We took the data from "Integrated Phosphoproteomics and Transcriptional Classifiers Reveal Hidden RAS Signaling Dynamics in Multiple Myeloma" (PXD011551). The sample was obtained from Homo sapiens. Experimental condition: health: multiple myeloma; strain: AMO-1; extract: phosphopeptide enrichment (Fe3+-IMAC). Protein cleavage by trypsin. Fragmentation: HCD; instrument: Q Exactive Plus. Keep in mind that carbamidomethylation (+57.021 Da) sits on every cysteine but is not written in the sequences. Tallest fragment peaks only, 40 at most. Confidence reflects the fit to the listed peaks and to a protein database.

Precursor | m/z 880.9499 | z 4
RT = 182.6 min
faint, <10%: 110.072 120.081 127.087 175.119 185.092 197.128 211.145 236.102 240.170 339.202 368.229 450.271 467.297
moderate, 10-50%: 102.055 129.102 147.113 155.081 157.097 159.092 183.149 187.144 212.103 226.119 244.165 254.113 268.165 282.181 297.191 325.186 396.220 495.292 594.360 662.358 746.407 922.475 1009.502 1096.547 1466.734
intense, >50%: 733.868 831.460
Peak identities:
  147.113 y1
  244.165 y2
  922.475 y9
  1096.547 y11
  1466.734 y15
  733.868 y15(2+)
  157.097 b2
  495.292 b6
  594.360 b7
  129.102 a2
  467.297 a6
  212.103 internal GGP
  226.119 internal AGP
  268.165 internal GPL
  282.181 internal PLA
  325.186 internal GGPL
  339.202 internal GPLA
  102.055 imm E
Ranking:
#1 VGGPLAVLGPS(ph)RSSEDLAGPLPSSVSSSSTTSSKPK as its M+1 isotope | 90%
Mods: phosphorylation on S11; Elemental formula: C146H248N41O57P; Monoisotopic mass: 3518.7505 Da; Explained intensity: 49%; Bonds covered: 8 of 35; Precursor neutral mass: 3519.770 Da (M+1 peak); Order not fixed by the main ion series: V1-G2, G3-A6, L8-L21, P22-V25, S28-K34